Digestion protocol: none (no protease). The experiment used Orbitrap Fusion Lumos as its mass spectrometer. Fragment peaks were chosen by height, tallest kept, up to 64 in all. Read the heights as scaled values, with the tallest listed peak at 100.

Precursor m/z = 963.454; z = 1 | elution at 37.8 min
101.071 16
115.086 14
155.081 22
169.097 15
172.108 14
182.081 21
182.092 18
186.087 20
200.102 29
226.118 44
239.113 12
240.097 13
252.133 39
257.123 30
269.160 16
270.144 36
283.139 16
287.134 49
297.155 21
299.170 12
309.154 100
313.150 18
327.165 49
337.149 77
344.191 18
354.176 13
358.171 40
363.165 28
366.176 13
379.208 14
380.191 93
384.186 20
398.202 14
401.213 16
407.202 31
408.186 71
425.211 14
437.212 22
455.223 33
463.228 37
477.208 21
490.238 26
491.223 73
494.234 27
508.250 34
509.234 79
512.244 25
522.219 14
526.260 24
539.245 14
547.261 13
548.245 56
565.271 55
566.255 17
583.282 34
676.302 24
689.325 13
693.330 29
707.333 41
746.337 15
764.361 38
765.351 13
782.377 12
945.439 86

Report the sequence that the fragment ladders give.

Precursor m/z 963.454, charge 1+, neutral mass 962.447 Da.

Start at 19.018 (water plus a proton) and follow the y series from the C-terminus:
y1 182.081: +163.063 = Y
y? 539.245: +357.164 = residues left unassigned
y? 707.333: +168.088 = a gap that could be A + P
y? 764.361: +57.028 = G
Step from the final y ion to the whole peptide (MH+): 199.09 = a gap that could be A + Q

The b series goes from the N-terminus, and its starting value is a proton (1.007):
b2 200.102: +199.095 = a gap that could be A + Q
b3 257.123: +57.021 = G
b4 354.176: +97.053 = P
b5 425.211: +71.035 = A
b6 526.260: +101.049 = T
b7 583.282: +57.022 = G
b9 782.377: +199.095 = a gap that could be A + Q
Delta (MH+ - H2O - last b): 163.07 = Y

Sequence with mass gaps: <199.095>GPATG<199.095>Y.

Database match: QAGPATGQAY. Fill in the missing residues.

QA weighs 199.096, for the gap of 199.095.
QA weighs 199.096, for the gap of 199.095.
Peptide mass: 962.446 Da (calculated).

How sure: 0.99
Assigned peaks: a1 at 101.07, a2 at 172.11, y1 at 182.08, b2 at 200.10, internal AGP at 226.12, internal PAT-H2O at 252.13, b3 at 257.12, internal PAT at 270.14, internal TGQ at 287.13, internal AGPA at 297.16, internal GPAT at 327.17, b4 at 354.18, internal ATGQ at 358.17, y3-H2O at 363.17, b5-H2O at 407.20, b5-NH3 at 408.19, b5 at 425.21, internal PATGQ at 455.22, b6-H2O at 508.25, b6-NH3 at 509.23, y5-NH3 at 522.22, b6 at 526.26, y5 at 539.25, b7-H2O at 565.27, b7-NH3 at 566.26, b7 at 583.28, y7-H2O at 689.33, b8-H2O at 693.33, y7 at 707.33, y8-H2O at 746.34, y8 at 764.36, b9-NH3 at 765.35, b9 at 782.38, prec-H2O at 945.44